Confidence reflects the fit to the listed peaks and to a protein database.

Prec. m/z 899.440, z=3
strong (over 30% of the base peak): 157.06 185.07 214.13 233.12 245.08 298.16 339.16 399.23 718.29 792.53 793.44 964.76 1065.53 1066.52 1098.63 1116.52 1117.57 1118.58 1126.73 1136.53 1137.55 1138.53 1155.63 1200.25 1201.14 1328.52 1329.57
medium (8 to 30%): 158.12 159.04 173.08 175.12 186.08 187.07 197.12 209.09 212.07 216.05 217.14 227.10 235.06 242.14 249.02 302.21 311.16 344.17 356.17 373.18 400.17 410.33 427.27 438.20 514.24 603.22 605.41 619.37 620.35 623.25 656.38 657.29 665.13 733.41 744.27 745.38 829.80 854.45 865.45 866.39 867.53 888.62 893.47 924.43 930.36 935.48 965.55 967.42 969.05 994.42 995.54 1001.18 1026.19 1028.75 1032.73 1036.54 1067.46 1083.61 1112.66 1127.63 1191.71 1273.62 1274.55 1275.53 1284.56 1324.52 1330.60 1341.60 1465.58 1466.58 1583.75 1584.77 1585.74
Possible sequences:
  ALLFSNNTQELHPDPFQTEDPFK(+8), probability 99%
Molecular formula: C116[13C]6H178N28[15N]2O39 | Share of listed intensity explained: 32% | Bonds covered: 11 of 22 | Source protein: Epidermal growth factor receptor substrate 15-like 1 (EPS15L1, Q9UBC2) | Residues: 605-627 | Residues whose order the peaks leave open: A1-L2, S5-N6, T8-H12, P13-D14, P15-Q17, T18-E19, F22-K23
Annotation: 399.23 = y3+, 185.07 = b2+, 1328.52 = y11+, 157.06 = a2+, 1116.52 = y9+, 1329.57 = y11+ isotope, 1117.57 = y9+ isotope, 298.16 = b3+, 1126.73 = y19++, 1200.25 = y20++, 400.17 = y3+ isotope, 854.45 = y14++ or y7-H2O+, 893.47 = parent-H2O+++, 302.21 = y2+, 969.05 = y16++, 744.27 = y6+, 1026.19 = y17++, 427.27 = b4-H2O+, 733.41 = y12++ or b13++, 665.13 = y11++, 514.24 = y4+, 1465.58 = y12+ or b13+

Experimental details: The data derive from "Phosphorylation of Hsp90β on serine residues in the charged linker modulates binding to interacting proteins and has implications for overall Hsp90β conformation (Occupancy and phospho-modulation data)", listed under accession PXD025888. Organism(s): Homo sapiens. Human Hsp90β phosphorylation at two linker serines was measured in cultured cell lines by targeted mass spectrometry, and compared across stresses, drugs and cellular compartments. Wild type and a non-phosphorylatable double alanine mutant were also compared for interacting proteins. The spectra were recorded on Orbitrap Fusion. MS2 resolution: low (0.5 m/z tolerance).